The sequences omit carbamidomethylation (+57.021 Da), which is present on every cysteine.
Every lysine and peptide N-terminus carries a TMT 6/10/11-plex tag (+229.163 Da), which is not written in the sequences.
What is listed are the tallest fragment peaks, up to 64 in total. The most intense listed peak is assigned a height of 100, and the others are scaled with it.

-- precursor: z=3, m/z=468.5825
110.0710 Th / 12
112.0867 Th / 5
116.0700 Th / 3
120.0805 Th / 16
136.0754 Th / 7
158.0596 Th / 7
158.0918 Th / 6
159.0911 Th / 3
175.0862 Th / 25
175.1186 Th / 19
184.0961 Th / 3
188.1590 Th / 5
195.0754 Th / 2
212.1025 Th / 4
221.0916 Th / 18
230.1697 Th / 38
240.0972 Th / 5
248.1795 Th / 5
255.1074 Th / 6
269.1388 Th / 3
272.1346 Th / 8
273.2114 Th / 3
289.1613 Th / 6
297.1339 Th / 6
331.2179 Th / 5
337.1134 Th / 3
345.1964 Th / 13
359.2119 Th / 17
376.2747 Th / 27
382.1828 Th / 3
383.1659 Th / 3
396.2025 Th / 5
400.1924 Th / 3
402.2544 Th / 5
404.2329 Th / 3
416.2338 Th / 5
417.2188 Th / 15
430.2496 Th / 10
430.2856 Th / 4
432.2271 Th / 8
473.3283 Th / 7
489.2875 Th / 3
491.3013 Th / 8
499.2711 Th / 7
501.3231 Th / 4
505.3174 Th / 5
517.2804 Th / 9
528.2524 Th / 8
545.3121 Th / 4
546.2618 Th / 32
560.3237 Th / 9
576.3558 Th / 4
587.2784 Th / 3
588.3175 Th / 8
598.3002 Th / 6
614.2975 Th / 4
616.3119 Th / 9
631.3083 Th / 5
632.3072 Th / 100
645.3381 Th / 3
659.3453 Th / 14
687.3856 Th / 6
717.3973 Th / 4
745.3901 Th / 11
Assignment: EASDLLEQNR (99%)
Modifications: only the fixed ones
Precursor error: +0.1 ppm
Matched intensity: 54%
Bonds covered: 9 of 9
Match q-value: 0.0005
Protein match: Myosin phosphatase Rho-interacting protein (MPRIP, Q6WCQ1)
Residues: 689-698
Species: Homo sapiens
Precursor neutral mass: 1402.726 Da
Stretches of unproven order: none
Interpreted peaks:
110.0710 Th / 12 <?>
112.0867 Th / 5 <imm R-NH3>
116.0700 Th / 3 <?>
120.0805 Th / 16 <?>
136.0754 Th / 7 <?>
158.0596 Th / 7 <?>
158.0918 Th / 6 <y(1)-NH3>
159.0911 Th / 3 <?>
175.0862 Th / 25 <?>
175.1186 Th / 19 <y(1)>
184.0961 Th / 3 <?>
188.1590 Th / 5 <?>
195.0754 Th / 2 <?>
212.1025 Th / 4 <?>
221.0916 Th / 18 <?>
230.1697 Th / 38 <whole tag>
240.0972 Th / 5 <?>
248.1795 Th / 5 <?>
255.1074 Th / 6 <?>
269.1388 Th / 3 <?>
272.1346 Th / 8 <y(2)-NH3>
273.2114 Th / 3 <?>
289.1613 Th / 6 <y(2)>
297.1339 Th / 6 <?>
331.2179 Th / 5 <a(1)>
337.1134 Th / 3 <?>
345.1964 Th / 13 <?>
359.2119 Th / 17 <b(1)>
376.2747 Th / 27 <?>
382.1828 Th / 3 <?>
383.1659 Th / 3 <?>
396.2025 Th / 5 <?>
400.1924 Th / 3 <y(3)-NH3>
402.2544 Th / 5 <a(2)>
404.2329 Th / 3 <?>
416.2338 Th / 5 <?>
417.2188 Th / 15 <y(3)>
430.2496 Th / 10 <b(2)>
430.2856 Th / 4 <?>
432.2271 Th / 8 <?>
473.3283 Th / 7 <?>
489.2875 Th / 3 <a(3)>
491.3013 Th / 8 <?>
499.2711 Th / 7 <b(3)-H2O>
501.3231 Th / 4 <?>
505.3174 Th / 5 <?>
517.2804 Th / 9 <b(3)>
528.2524 Th / 8 <y(4)-H2O>
545.3121 Th / 4 <?>
546.2618 Th / 32 <y(4)>
560.3237 Th / 9 <?>
576.3558 Th / 4 <?>
587.2784 Th / 3 <?>
588.3175 Th / 8 <?>
598.3002 Th / 6 <?>
614.2975 Th / 4 <b(4)-H2O>
616.3119 Th / 9 <?>
631.3083 Th / 5 <?>
632.3072 Th / 100 <b(4)>
645.3381 Th / 3 <?>
659.3453 Th / 14 <y(5)>
687.3856 Th / 6 <?>
717.3973 Th / 4 <a(5)>
745.3901 Th / 11 <b(5)>

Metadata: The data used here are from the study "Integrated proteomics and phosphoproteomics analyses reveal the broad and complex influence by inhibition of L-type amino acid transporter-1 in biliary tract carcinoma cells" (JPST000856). Sample organism: Homo sapiens. Four biliary tract cancer cell lines were treated with the LAT1-specific inhibitor JPH203 to examine changes in protein expression and phosphorylation signalling. Treated and control samples of each cell line were labelled with tandem mass tags and analysed as whole proteome and as IMAC-enriched phosphoproteome, each labelled set split into several fractions. Sample conditions: strain: KKU-213; material: biliary tract cancer cells; extract: whole proteome. Proteolysis: trypsin. Data were collected on Q Exactive.